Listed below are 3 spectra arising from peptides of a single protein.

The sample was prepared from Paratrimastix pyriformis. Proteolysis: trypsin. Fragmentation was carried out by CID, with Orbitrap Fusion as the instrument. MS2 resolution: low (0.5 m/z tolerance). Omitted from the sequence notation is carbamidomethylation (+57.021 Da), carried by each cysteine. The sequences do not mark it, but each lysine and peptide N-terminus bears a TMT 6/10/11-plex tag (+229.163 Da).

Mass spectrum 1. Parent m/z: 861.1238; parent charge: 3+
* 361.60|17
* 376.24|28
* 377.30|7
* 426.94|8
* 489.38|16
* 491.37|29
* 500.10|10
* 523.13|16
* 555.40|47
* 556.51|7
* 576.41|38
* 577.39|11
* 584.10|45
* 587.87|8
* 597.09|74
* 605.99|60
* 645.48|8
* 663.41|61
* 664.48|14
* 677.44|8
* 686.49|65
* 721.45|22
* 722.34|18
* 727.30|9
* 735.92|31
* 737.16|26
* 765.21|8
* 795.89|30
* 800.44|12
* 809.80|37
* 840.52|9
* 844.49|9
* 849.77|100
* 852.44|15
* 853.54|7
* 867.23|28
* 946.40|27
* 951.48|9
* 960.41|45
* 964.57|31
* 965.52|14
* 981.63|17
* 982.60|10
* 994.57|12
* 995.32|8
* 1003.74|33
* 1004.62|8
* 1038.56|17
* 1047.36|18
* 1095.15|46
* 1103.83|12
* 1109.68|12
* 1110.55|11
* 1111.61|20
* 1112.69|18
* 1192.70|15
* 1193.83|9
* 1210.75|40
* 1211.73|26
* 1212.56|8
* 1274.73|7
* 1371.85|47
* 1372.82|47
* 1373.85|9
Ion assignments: 686.49 -> y9^2; 663.41 -> y4; 605.99 -> b8^2; 555.40 -> b7^2; 1371.85 -> y9; 1372.82 -> y9+i; 960.41 -> b13^2; 1210.75 -> b8; 576.41 -> y3; 809.80 -> b11^2; 1003.74 -> b14^2; 964.57 -> y6; 735.92 -> b10^2; 491.37 -> b6^2; 376.24 -> y1; 867.23 -> b12^2; 1211.73 -> b8+i; 721.45 -> b4; 1111.61 -> y7; 1112.69 -> y7+i; 1047.36 -> b15^2; 981.63 -> b6; 489.38 -> y2; 852.44 -> b5; 965.52 -> y6+i; 664.48 -> y4+i; 994.57 -> b14-H2O^2; 1103.83 -> b16^2; 800.44 -> b11-H2O^2; 1109.68 -> b7; 577.39 -> y3+i; 982.60 -> b6+i; 645.48 -> b9-H2O^2 or y4-H2O; 677.44 -> y9-H2O^2; 426.94 -> b5^2; 377.30 -> y1+i; 853.54 -> b5+i; 1274.73 -> y8
Candidates:
1. LLQHMEQTPYFDWSSLK, confident, 99%

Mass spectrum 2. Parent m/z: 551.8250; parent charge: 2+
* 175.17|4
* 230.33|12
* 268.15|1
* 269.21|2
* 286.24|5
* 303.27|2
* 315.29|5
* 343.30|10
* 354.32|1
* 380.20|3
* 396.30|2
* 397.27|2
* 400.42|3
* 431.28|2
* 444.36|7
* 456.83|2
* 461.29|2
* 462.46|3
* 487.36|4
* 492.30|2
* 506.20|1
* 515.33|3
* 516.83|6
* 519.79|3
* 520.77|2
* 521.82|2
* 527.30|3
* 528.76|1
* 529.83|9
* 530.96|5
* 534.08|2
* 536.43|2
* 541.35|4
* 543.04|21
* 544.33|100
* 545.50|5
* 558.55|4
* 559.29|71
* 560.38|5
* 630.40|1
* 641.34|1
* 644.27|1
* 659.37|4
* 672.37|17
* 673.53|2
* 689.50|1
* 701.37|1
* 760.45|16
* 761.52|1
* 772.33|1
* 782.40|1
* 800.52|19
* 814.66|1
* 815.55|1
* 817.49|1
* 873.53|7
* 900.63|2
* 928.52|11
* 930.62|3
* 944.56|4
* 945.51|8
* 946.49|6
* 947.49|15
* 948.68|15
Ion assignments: 544.33 -> y4; 559.29 -> b3; 543.04 -> precursor-H2O^2; 800.52 -> b5; 672.37 -> b4; 760.45 -> y6; 928.52 -> b6; 343.30 -> b1; 444.36 -> b2; 315.29 -> a1; 545.50 -> y4+i; 286.24 -> y2-NH3; 560.38 -> b3+i; 175.17 -> y1; 659.37 -> y5; 541.35 -> b3-H2O; 527.30 -> y4-NH3; 431.28 -> y3; 673.53 -> b4+i; 761.52 -> y6+i
Candidates:
1. LTDIQQR, confident, 99%

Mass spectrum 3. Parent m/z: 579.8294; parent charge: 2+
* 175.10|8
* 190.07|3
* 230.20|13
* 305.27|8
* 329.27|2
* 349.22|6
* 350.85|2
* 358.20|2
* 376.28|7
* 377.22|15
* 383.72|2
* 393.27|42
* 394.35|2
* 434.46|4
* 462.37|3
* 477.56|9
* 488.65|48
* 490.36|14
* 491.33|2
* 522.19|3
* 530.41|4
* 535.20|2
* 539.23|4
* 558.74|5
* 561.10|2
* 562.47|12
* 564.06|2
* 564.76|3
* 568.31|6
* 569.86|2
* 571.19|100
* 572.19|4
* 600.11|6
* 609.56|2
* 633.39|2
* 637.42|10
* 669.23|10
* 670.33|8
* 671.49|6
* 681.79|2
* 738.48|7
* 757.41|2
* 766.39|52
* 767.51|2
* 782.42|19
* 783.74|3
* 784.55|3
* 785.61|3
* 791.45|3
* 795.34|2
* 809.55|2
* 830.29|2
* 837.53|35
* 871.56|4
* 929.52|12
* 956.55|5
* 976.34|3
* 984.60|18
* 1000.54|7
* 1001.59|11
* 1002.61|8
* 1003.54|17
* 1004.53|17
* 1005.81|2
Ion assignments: 571.19 -> precursor-H2O^2; 766.39 -> b4; 393.27 -> y3; 837.53 -> b5; 782.42 -> y6; 984.60 -> b6; 377.22 -> b1; 490.36 -> b2; 669.23 -> y5; 637.42 -> b3; 175.10 -> y1; 305.27 -> y2-NH3; 738.48 -> a4; 376.28 -> y3-NH3; 349.22 -> a1; 956.55 -> a6; 462.37 -> a2; 522.19 -> y4; 394.35 -> y3+i; 767.51 -> b4+i; 491.33 -> b2+i
Candidates:
1. FIFEAFR, confident, 99%

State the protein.
ATP-dependent RNA helicase (PAPYR_10712, A0ABQ8U5D4).

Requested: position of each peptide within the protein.
LTDIQQR (29-35), LLQHMEQTPYFDWSSLK (138-154), FIFEAFR (265-271).

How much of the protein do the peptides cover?
4% of the protein: 31 of 800 residues.